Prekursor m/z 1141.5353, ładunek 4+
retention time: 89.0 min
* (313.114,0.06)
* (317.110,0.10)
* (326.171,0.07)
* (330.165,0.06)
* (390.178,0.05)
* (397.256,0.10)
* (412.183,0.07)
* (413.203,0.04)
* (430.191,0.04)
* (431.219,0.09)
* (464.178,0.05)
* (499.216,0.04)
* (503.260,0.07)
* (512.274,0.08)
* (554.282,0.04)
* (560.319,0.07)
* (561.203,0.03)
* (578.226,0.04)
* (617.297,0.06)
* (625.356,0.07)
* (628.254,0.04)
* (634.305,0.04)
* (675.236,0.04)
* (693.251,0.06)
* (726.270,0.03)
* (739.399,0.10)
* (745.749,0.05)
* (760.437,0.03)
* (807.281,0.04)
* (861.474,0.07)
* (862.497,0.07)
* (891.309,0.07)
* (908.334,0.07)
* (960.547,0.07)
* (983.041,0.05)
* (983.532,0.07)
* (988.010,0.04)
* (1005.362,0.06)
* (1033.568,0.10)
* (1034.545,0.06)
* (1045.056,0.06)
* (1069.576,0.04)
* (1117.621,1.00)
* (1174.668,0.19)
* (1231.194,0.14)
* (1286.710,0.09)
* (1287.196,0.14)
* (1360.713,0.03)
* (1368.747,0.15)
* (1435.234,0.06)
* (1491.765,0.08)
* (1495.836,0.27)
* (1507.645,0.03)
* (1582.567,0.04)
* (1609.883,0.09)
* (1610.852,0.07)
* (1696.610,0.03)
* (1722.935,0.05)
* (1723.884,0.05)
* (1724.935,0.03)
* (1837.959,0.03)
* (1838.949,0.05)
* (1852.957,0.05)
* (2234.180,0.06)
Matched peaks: 397.26 = y3 +HLK, 560.32 = y4 +Y, 760.44 = y6 +SI, 861.47 = y7 +T, 960.55 = y8 +V, 1174.67 = y10 +TI, 1495.84 = y13 +PSH, 1609.88 = y14 +N, 1722.94 = y15 +L, 983.04 = y17^2 +LE, 1033.57 = y18^2 +T, 2234.18 = y20 +PA, 1117.62 = y20^2, 1231.19 = y22^2 +NL, 1368.75 = y24^2 +FQ, 317.11 = b3 +NSD, 464.18 = b4 +F, 578.23 = b5 +N, 693.25 = b6 +D, 807.28 = b7 +N, 908.33 = b8 +T, 1582.57 = b14, 1696.61 = b15 +N, 739.40 = y13-18^2, 1286.71 = y23-17^2, 561.20 = b5-17, 675.24 = b6-18, 891.31 = b8-17, 1005.36 = b9-17, 390.18 = int. FQN, 503.26 = int. FQNL, 512.27 = int. PATLE, 625.36 = int. PATLEL
Top candidate: NSDFNDNTNNSNNMNMFQNLPATLELNPSHTIVTSIYHLK, confident
PTMs: none | Elemental formula: C195H300N56O67S2 | Error: -2.4 ppm | Protein match: Heat shock protein 90, putative (PF3D7_1118200, Q8III6) | Residues: 794-833 | Neutral mass: 4562.112 Da | Residues the ladder does not order: N1-D3, N9-M14, F17-Q18, N19-L20, P21-A22, L24-E25, P28-H30, T31-I32, S35-I36, H38-K40

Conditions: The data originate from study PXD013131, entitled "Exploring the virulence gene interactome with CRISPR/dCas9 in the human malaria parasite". Sample source (organism): Plasmodium falciparum 3D7. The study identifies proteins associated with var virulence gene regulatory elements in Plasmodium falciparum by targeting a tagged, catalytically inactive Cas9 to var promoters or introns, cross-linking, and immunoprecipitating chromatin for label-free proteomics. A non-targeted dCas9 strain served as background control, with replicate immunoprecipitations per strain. Recorded for this sample: strain: 3D7. The protein sample was treated with trypsin for digestion. How were the spectra acquired? On Q Exactive HF-X, using HCD.